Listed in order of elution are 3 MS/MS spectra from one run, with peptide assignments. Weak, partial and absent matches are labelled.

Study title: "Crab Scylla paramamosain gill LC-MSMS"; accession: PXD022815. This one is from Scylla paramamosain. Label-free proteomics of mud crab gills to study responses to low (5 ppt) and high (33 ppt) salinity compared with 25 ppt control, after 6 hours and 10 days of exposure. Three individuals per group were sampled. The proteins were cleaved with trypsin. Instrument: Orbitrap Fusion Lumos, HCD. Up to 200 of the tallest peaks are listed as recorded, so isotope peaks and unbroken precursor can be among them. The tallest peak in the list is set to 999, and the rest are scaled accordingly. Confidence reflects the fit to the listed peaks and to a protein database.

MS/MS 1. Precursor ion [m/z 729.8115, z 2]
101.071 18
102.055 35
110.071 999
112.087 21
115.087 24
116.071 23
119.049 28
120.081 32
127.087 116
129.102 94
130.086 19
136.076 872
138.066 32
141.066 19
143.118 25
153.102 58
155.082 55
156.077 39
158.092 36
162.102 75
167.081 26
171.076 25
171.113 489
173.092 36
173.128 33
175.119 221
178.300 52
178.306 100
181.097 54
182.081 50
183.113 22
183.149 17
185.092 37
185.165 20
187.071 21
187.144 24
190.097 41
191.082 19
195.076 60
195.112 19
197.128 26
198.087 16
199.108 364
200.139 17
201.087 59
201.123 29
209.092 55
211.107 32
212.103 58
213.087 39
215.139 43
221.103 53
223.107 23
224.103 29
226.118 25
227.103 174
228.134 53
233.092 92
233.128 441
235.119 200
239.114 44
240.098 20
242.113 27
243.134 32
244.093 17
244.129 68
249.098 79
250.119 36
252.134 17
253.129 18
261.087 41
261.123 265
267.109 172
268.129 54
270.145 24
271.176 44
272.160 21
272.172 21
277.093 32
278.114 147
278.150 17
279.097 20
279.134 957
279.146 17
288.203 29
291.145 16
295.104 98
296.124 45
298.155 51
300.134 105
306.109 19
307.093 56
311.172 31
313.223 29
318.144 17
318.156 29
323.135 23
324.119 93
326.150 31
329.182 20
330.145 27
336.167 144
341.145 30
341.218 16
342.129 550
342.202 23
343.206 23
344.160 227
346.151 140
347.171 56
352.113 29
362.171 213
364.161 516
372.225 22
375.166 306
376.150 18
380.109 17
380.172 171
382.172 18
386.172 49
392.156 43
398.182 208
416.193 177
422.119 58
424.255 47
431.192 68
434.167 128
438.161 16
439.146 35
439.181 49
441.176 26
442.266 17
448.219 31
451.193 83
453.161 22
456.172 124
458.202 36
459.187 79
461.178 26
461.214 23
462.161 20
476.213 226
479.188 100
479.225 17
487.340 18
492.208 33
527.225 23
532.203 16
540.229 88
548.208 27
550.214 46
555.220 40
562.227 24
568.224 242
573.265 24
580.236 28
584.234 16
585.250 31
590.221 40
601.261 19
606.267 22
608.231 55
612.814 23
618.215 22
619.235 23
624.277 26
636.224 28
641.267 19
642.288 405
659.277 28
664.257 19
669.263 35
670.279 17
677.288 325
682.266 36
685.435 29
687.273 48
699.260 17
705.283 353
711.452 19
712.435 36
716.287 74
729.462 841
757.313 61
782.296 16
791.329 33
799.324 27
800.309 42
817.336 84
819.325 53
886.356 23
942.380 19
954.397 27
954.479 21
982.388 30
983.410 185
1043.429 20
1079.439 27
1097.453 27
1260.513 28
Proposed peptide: TPYNPEDPEHPY
Estimated confidence: 99%
Calculated mass: 1457.6099 Da | Precursor error: -1.0 ppm | Matched intensity: 60% | Bonds covered: 9 of 11
Assigned peaks:
102.055,immonium E
110.071,immonium H
136.076,immonium Y
171.113,a2
181.097,b2-18
182.081,y1
185.092,DP-28 internal
199.108,b2
209.092,PE-18 internal
212.103,NP internal
213.087,DP internal
227.103,PE internal
235.119,HP internal
239.114,EH-28 internal
249.098,EH-18 internal
250.119,YN-28 internal
261.123,y2-18
267.109,EH internal
278.114,YN internal
279.134,y2
323.135,NPE-18 internal
324.119,PED-18 internal
341.145,NPE internal
342.129,PED internal
344.160,b3-18
346.151,PEH-18 internal
362.171,b3
364.161,PEH internal
375.166,PYN internal
398.182,y3-18
416.193,y3
439.181,PEDP internal
448.219,a4
456.172,NPED internal
458.202,b4-18
459.187,b4-17
461.214,PEHP internal
476.213,b4
479.188,DPEH internal
492.208,y8^2+
527.225,y4-18
540.229,y9-18^2+
568.224,PEDPE internal
573.265,b5
601.261,PYNPE internal
624.277,y5-18
642.288,y5
670.279,y11-18^2+
705.283,PEDPEH internal
716.287,PYNPED internal
757.313,y6
799.324,b7-18
800.309,b7-17
817.336,b7
886.356,y7
983.410,y8
1043.429,b9
1079.439,y9-18
1097.453,y9
1260.513,y10

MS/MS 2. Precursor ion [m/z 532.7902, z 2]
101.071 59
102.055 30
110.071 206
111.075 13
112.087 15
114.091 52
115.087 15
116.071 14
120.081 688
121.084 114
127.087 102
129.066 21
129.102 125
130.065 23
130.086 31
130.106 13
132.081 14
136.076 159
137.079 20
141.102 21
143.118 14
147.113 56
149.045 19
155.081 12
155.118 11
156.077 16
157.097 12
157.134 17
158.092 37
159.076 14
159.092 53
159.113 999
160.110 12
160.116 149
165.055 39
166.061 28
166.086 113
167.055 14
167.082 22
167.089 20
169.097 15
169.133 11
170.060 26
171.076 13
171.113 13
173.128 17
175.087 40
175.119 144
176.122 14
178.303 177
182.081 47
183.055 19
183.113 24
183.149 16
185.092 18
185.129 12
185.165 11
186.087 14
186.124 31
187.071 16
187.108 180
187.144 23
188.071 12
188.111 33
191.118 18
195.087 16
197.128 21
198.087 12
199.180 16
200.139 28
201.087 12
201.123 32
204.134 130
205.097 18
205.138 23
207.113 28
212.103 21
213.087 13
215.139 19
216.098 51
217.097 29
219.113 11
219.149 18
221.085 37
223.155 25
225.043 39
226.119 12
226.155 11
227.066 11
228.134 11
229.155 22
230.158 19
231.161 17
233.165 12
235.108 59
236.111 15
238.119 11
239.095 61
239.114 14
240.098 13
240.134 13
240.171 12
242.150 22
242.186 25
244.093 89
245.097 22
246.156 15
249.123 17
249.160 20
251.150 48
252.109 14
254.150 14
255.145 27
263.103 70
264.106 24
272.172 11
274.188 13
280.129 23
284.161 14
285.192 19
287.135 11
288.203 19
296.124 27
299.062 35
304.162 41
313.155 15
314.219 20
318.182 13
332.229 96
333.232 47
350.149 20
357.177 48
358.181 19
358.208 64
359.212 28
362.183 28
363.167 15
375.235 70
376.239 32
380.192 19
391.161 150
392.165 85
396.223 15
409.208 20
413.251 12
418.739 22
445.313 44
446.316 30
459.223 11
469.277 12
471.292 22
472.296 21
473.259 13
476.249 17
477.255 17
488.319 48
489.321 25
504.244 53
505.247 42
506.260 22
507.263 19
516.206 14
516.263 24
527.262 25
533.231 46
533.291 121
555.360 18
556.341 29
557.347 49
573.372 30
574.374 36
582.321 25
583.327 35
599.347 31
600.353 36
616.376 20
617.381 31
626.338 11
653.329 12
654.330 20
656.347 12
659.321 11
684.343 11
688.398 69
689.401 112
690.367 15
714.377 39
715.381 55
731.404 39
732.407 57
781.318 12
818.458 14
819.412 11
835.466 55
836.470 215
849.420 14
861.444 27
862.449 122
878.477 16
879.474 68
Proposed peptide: SVFDQLK(carb)GK
Estimated confidence: 60%
Other contenders: (carb)-SVFDQLKGK - 10%; other - 30%
Assigned peaks, assuming the first:
101.071,immonium Q
120.081,immonium F
121.084,immonium F isotope
129.102,y1-18
130.086,y1-17
130.106,y1-18 isotope
147.113,y1
159.113,a2
160.116,a2 isotope
169.097,b2-18
186.124,y2-18
187.108,b2
188.111,b2 isotope
204.134,y2
205.138,y2 isotope
357.177,DQL internal
358.181,DQL internal isotope
358.208,y3-17
359.212,y3-17 isotope
375.235,y3
376.239,y3 isotope
391.161,FDQ internal
392.165,FDQ internal isotope
413.251,QLK(carb) internal
471.292,y4-17
488.319,y4
489.321,y4 isotope
504.244,FDQL internal
599.347,y5-17
616.376,y5
714.377,y6-17
731.404,y6
861.444,b7
878.477,y7

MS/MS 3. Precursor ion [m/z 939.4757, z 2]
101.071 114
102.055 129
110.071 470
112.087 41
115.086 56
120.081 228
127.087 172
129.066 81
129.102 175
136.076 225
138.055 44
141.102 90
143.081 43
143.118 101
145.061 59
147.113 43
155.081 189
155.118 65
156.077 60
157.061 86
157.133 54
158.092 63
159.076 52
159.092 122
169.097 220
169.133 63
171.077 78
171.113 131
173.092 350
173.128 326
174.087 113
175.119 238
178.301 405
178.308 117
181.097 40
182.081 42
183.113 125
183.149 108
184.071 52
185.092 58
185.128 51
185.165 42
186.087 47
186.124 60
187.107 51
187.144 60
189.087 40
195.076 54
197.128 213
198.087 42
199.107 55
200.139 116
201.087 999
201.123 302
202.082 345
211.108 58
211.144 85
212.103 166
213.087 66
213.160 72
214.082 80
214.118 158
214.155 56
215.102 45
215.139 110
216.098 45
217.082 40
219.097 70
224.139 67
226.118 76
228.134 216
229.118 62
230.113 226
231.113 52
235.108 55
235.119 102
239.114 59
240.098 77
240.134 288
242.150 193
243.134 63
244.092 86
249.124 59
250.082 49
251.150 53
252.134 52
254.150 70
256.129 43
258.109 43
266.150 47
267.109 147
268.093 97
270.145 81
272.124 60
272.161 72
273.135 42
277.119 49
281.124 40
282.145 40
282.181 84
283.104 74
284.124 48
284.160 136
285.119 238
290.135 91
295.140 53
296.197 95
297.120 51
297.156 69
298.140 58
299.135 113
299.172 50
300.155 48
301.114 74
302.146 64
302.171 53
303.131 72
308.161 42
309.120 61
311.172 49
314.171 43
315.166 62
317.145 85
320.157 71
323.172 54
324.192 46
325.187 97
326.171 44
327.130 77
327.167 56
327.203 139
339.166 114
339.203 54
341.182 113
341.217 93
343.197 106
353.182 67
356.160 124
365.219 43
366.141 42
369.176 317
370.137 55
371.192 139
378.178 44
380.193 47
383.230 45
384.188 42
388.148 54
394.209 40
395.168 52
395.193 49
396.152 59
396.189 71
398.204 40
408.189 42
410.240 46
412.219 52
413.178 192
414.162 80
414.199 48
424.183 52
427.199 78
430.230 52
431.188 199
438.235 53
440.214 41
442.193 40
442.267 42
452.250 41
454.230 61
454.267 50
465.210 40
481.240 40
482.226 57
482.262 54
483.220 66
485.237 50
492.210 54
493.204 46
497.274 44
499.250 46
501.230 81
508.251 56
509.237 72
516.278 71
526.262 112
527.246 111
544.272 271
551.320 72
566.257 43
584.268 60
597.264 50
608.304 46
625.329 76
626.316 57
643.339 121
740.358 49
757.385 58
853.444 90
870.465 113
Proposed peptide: NSTQLVNLSGSSSITVAEA
Estimated confidence: 90%
Calculated mass: 1876.9378 Da | Precursor error: -0.5 ppm | Matched intensity: 28% | Bonds covered: 9 of 18
Assigned peaks:
101.071,immonium Q
102.055,immonium E
174.087,a2
184.071,b2-18
201.087,y2-18
202.082,b2
219.097,y2
254.150,TVA-18 internal
272.124,y3-18
272.161,TVA internal
282.145,VAE-18 internal
284.160,SIT-18 internal
285.119,b3-18
290.135,y3
297.156,NLS-18 internal
299.135,STQ-18 internal
300.155,VAE internal
302.171,SIT internal
303.131,b3
315.166,NLS internal
317.145,STQ internal
325.187,TQL-18 internal
327.203,LVN internal
341.217,QLV internal
343.197,TQL internal
371.192,y4-18
413.178,b4-18
414.162,b4-17
430.230,STQL internal
431.188,b4
442.267,TQLV internal
516.278,a5
526.262,b5-18
527.246,b5-17
544.272,b5
625.329,b6-18
626.316,b6-17
643.339,b6
740.358,b7-17
757.385,b7
853.444,b8-17
870.465,b8